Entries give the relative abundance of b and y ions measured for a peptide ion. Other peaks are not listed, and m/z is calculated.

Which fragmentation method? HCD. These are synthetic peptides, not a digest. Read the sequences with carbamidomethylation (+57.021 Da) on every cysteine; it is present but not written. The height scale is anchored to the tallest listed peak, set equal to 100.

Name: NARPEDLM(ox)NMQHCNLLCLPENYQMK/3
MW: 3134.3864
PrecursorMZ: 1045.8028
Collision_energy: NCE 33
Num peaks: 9
136.075 29 imm. Y
147.113 37 y1+
278.153 29 y2+
569.275 22 y4+
683.311 72 b6+
683.318 72 y5+
909.413 100 y7+
1022.498 26 y8+
1057.473 38 b9+

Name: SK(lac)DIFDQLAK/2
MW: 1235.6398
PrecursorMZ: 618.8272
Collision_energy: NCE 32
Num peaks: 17
147.113 30 y1+
218.150 22 y2+
288.155 71 b2+
331.234 16 y3+
403.182 64 b3+
417.740 2 y7++
453.714 1 b7++
459.293 20 y4+
510.256 1 b8++
516.266 4 b4+
574.320 28 y5+
663.335 2 b5+
721.388 43 y6+
834.472 40 y7+
906.420 2 b7+
949.499 100 y8+
1149.615 1 y9+

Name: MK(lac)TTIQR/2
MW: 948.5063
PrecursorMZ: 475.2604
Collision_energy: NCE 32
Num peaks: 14
175.119 14 y1+
259.158 1 y4++
267.633 1 b4++
303.178 9 y2+
332.164 24 b2+
388.205 1 b6++
409.740 5 y6++
416.262 5 y3+
433.212 8 b3+
517.309 18 y4+
534.259 1 b4+
618.357 100 y5+
647.343 1 b5+
818.473 26 y6+

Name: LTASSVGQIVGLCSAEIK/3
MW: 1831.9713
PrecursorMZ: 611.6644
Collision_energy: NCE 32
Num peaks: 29
147.113 38 y1+
215.139 21 b2+
260.197 22 y2+
286.176 1 b3+
354.173 14 y6++
373.208 8 b4+
389.239 10 y3+
410.715 3 y7++
439.226 3 y8++
460.277 11 y4+
488.760 5 y9++
545.302 7 y10++
547.309 21 y5+
559.309 9 b6+
609.332 1 y11++
616.330 5 b7+
637.842 1 y12++
707.339 33 y6+
744.389 36 b8+
774.409 1 y15++
820.423 21 y7+
857.473 10 b9+
877.445 100 y8+
956.541 1 b10+
976.513 45 y9+
1013.563 4 b11+
1089.597 10 y10+
1217.656 1 y11+
1274.677 5 y12+

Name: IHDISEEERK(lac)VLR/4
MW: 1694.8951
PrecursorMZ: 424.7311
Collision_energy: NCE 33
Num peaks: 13
175.119 100 y1+
240.134 7 b4++
251.150 13 b2+
288.203 35 y2+
366.177 2 b3+
470.240 15 b11+++
528.278 71 y12+++
566.293 5 b5+
609.328 9 y9++
655.323 17 b10++
695.336 3 b6+
704.857 7 b11++
824.378 4 b7+

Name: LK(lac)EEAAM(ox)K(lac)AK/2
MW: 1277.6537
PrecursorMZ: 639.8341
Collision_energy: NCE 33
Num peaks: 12
147.113 34 y1+
218.150 15 y2+
314.207 78 b2+
418.266 20 y3+
443.250 20 b3+
565.301 15 y4+
583.292 14 y9++
636.339 27 y5+
707.376 32 y6+
836.418 50 y7+
965.461 100 y8+
1165.577 9 y9+

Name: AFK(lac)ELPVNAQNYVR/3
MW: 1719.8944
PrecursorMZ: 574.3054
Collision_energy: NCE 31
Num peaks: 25
175.119 74 y1+
219.113 19 b2+
274.187 20 y2+
375.698 1 y6++
379.708 5 b6++
419.229 40 b3+
429.242 1 b7++
437.251 33 y3+
486.263 4 b8++
530.780 14 y9++
548.271 40 b4+
551.294 74 y4+
587.322 3 y10++
661.356 100 b5+
679.352 68 y5+
750.389 57 y6+
758.408 26 b6+
825.436 3 y13++
857.477 8 b7+
864.432 99 y7+
963.501 8 y8+
971.520 1 b8+
1042.557 1 b9+
1060.553 7 y9+
1447.722 1 b12+